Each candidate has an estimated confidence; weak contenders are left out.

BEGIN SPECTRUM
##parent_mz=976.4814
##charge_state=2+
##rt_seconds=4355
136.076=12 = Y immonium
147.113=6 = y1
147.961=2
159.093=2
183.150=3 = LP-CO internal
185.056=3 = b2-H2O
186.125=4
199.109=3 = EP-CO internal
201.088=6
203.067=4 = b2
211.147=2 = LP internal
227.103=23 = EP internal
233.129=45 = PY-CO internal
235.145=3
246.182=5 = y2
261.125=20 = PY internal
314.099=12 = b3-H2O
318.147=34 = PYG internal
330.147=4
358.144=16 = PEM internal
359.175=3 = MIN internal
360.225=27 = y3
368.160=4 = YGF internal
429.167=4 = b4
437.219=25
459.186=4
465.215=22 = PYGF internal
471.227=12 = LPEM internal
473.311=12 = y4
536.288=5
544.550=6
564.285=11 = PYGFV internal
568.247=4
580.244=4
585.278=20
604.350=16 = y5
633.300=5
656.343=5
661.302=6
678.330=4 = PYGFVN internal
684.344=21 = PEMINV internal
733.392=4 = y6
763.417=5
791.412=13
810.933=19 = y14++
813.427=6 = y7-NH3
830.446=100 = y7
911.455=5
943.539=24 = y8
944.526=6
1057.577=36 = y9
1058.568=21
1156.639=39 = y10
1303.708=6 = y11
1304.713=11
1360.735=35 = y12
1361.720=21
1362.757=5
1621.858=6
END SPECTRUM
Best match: DSEPYGFVNLPEMINVK [firm, 99%]
Modified residues: none
Elemental formula: C88H134N20O28S
Precursor error: +4.4 ppm
Explained intensity: 75%
Bonds covered: 15 of 16
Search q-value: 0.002
Protein: PH domain-containing protein DDB_G0275795 (DDB_G0275795, Q1ZXL0)
Protein positions: 163-179
Species: Dictyostelium discoideum
Neutral mass: 1950.948 Da
Cleavage: one end was not made by the enzyme
Residues whose order the peaks leave open: D1-S2

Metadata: Biological source: Dictyostelium discoideum. Proteins were digested with trypsin. Data were collected with HCD fragmentation on Q Exactive.